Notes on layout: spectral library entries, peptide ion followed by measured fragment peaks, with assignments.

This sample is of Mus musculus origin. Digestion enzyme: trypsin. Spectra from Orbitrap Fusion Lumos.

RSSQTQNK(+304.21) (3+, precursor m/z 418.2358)
110.07 | 35
112.09 | 10 [imm(R-17)]
113.07 | 3
115.09 | 7
116.07 | 5
119.08 | 7
120.07 | 4
139.09 | 3
140.08 | 4
150.05 | 8
153.07 | 3
155.08 | 4
157.11 | 9
158.09 | 12
167.08 | 21
173.15 | 3
175.12 | 39
181.06 | 10
184.11 | 4
185.09 | 8
194.65 | 8
195.08 | 11
195.09 | 3
197.10 | 4
198.09 | 4
199.07 | 4
199.12 | 11
207.12 | 3
209.06 | 3
212.10 | 7
216.12 | 6
216.15 | 3 [a2]
225.09 | 4
225.10 | 3
226.08 | 8
226.13 | 17 [b2-18]
227.07 | 5
227.11 | 11 [b2-17]
230.11 | 6
230.17 | 18
230.66 | 4
232.18 | 3
240.12 | 4
241.13 | 3
244.14 | 18 [b2]
249.13 | 19
272.17 | 18
280.15 | 12
286.15 | 7
303.18 | 27 [a3]
305.21 | 72 [cleaved tag]
313.16 | 17 [b3-18]
323.22 | 15
330.19 | 16
331.17 | 71 [b3]
347.97 | 9
348.20 | 72
364.25 | 4
388.29 | 41
401.18 | 4
401.23 | 4
412.19 | 4
413.22 | 5
414.21 | 10
429.22 | 5
431.24 | 57 [a4]
441.22 | 5 [b4-18]
442.20 | 5 [b4-17]
451.32 | 70 [y1]
459.23 | 100 [b4]
461.30 | 9
488.26 | 8
499.23 | 7
514.27 | 19
515.25 | 31
516.20 | 6
525.24 | 13
532.28 | 47 [a5]
542.27 | 74 [b5-18]
548.34 | 15 [y2-17]
559.29 | 6
560.28 | 29 [b5]
565.36 | 62 [y2]
576.33 | 5
577.30 | 17
643.32 | 3
651.33 | 3
653.30 | 4
657.38 | 5
659.37 | 6
660.34 | 16 [a6]
675.41 | 4 [y3-18]
676.39 | 13 [y3-17]
688.34 | 10 [b6]
791.36 | 10
922.43 | 5
1079.52 | 7
1091.54 | 3
1095.55 | 21
1251.67 | 4
Certainty: near certain

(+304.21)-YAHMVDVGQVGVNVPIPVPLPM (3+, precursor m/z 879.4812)
110.07 | 12 [imm(H)]
120.08 | 11
136.08 | 15 [imm(Y)]
155.08 | 2
157.10 | 2 [VG internal]
159.09 | 4
167.08 | 5
169.10 | 3
169.13 | 15 [VP-28 internal]
175.12 | 8
183.15 | 22 [PI-28 internal]
186.09 | 3 [GQ internal]
187.14 | 3
197.13 | 17 [VP internal]
199.11 | 4
201.12 | 5
211.14 | 20 [PI internal]
212.10 | 3
213.09 | 3
214.12 | 4 [VN internal]
215.14 | 4
225.12 | 2
226.12 | 4
227.10 | 3
228.13 | 2 [QV internal]
229.12 | 2
230.17 | 11
238.12 | 3
243.13 | 4
247.11 | 100 [y2]
271.14 | 3 [GVN internal]
294.18 | 8 [PVP internal]
305.21 | 15 [cleaved tag]
308.20 | 6 [PIP internal]
312.15 | 2
323.22 | 6
325.19 | 3
354.16 | 8
370.21 | 8 [VGVN internal]
376.29 | 3
379.27 | 3
388.29 | 6
404.28 | 9
407.26 | 8 [VPIP internal]
418.30 | 8
436.23 | 8
439.25 | 4
440.28 | 3 [a1]
445.24 | 2
451.32 | 32
457.25 | 6 [y4]
467.25 | 8
468.28 | 7 [b1]
471.75 | 6
519.31 | 15
522.36 | 2
539.31 | 14 [b2]
548.37 | 5
562.35 | 3
564.33 | 5
564.40 | 5
580.33 | 3
580.36 | 5
644.33 | 3 [b9-18(2+)]
648.38 | 4 [a3]
665.36 | 2
676.37 | 32 [b3]
679.34 | 7
693.45 | 3
705.39 | 18
738.41 | 3
775.45 | 2
779.42 | 3 [a4]
807.41 | 24 [b4]
808.47 | 3
871.46 | 4
889.47 | 4
906.48 | 21 [b5]
937.51 | 3
942.50 | 4
960.51 | 12
1021.51 | 78 [b6]
1029.53 | 2
1059.58 | 6
1092.58 | 10 [a7]
1120.58 | 29 [b7]
1177.60 | 26 [b8]
1194.62 | 20
1277.66 | 14 [a9]
1285.68 | 6
1305.66 | 53 [b9]
1376.73 | 4 [a10]
1404.72 | 22 [b10]
1444.72 | 2 [b11-17]
1461.75 | 29 [b11]
1531.81 | 6
1560.81 | 12 [b12]
1674.85 | 15 [b13]
1757.86 | 7
1773.92 | 10 [b14]
Certainty: near certain